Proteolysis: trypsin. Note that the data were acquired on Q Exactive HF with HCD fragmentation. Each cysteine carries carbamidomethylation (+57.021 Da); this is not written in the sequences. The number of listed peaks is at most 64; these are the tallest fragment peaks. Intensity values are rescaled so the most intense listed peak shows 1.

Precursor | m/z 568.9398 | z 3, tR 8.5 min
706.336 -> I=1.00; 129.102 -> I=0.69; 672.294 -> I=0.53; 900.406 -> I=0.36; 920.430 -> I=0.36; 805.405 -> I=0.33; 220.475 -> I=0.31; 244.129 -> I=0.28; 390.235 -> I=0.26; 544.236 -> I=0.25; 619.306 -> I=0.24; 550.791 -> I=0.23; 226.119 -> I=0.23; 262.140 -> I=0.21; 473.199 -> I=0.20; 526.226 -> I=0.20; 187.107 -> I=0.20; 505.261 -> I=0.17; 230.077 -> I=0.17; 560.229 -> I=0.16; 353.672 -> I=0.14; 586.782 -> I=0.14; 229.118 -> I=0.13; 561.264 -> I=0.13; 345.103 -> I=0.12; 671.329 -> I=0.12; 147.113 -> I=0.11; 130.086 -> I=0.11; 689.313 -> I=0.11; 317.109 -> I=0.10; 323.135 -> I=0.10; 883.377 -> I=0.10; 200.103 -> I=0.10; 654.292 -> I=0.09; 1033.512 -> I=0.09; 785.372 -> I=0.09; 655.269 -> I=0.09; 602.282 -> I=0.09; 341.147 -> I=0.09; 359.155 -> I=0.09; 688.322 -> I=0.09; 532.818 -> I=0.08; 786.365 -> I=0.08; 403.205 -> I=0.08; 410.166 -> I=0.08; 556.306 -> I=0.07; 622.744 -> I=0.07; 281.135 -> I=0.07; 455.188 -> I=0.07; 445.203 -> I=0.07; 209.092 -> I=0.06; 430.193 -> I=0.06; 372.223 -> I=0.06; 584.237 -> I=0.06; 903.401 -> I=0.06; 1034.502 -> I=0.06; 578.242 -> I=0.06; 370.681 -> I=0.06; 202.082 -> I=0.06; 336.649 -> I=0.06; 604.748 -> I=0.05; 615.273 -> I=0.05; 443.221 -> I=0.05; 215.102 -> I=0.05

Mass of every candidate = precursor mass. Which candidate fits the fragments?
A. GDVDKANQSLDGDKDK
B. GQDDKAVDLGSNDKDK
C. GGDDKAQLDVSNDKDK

C, GGDDKAQLDVSNDKDK.

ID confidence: secure, 99%
Peaks accounted for:
129.102  y1-H2O
130.086  y1-NH3
147.113  y1
187.107  y3-NH3^2
200.103  int. AQ
202.082  a3
215.102  int. DV
229.118  int. LD
230.077  b3
244.129  y2-H2O
262.140  y2
317.109  a4
336.649  b7^2
345.103  b4
353.672  y6^2
359.155  int. DDK
372.223  y3-H2O
390.235  y3
403.205  y7^2
430.193  int. DDKA
445.203  a5
455.188  b5-H2O
473.199  b5
505.261  y4
526.226  b6-H2O
544.236  b6
602.282  y5-NH3
619.306  y5
655.269  b7-NH3
672.294  b7
688.322  y6-H2O
689.313  y6-NH3
706.336  y6
785.372  b8
805.405  y7
883.377  b9-NH3
900.406  b9
903.401  y8-NH3
920.430  y8
1033.512  y9